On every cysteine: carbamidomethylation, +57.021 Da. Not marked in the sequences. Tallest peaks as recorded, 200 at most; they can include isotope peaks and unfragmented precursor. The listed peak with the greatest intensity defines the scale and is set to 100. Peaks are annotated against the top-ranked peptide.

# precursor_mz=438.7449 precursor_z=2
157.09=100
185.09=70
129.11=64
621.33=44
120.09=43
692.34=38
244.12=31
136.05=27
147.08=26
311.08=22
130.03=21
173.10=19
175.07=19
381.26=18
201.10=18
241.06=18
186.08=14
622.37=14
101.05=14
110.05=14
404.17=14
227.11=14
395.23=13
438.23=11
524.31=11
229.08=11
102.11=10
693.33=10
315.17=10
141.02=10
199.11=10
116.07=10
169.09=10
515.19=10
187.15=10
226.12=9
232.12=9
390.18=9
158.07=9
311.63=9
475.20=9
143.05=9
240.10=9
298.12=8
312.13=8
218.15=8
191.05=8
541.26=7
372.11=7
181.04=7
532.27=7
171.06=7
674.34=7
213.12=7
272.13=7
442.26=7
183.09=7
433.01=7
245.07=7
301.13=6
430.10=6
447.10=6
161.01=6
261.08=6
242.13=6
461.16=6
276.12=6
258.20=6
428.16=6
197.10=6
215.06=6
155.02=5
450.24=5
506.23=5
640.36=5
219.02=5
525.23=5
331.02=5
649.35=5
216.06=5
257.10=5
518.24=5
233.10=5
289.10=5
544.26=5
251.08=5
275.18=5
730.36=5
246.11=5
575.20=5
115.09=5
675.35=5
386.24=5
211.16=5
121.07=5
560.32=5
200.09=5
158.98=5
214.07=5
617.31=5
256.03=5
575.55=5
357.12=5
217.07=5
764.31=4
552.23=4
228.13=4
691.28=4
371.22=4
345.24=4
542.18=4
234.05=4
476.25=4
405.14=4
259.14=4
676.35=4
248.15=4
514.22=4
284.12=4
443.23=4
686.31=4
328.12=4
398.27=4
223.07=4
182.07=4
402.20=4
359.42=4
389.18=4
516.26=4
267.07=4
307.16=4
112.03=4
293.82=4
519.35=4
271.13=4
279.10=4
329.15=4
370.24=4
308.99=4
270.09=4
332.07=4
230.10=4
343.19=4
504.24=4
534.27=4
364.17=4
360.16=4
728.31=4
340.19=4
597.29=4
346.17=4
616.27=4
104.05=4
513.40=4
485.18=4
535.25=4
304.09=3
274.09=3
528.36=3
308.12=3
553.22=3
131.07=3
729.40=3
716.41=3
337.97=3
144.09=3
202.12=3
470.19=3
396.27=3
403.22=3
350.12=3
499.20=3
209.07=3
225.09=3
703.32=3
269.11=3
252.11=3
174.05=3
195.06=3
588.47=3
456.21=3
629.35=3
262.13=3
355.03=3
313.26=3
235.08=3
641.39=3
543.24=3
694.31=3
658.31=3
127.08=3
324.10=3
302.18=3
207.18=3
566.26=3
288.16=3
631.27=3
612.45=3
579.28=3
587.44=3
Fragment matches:
ion	m/z
y1-H2O	129.11
immonium Y	136.05
y1	147.08
a2	157.09
b2	185.09
y2-NH3	201.10
y2	218.15
y3	381.26
y4	524.31
y5	621.33
y5 13C	622.37
y6	692.34
y6 13C	693.33
b7	730.36
Call: ALAPE[+14.0157]YAK
Conf.: 0.90
Molecular formula: C41H65N9O12
Monoisotopic mass: 875.4753 Da
Error: -0.0 ppm
Explained intensity: 29%
Backbone bonds with an ion: 6 of 7
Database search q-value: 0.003
Taxon: Homo sapiens
Measured neutral mass: 875.475 Da
Residues the ladder does not order: A1-L2

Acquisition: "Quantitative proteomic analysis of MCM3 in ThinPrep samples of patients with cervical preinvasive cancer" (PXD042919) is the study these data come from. The sample originates from Homo sapiens. Experimental condition: material: cervical cytology cells (ThinPrep liquid-based sample); method: Orbitrap Fusion, DDA. The digestion used trypsin. The fragment scans are low resolution (about ±0.5 m/z).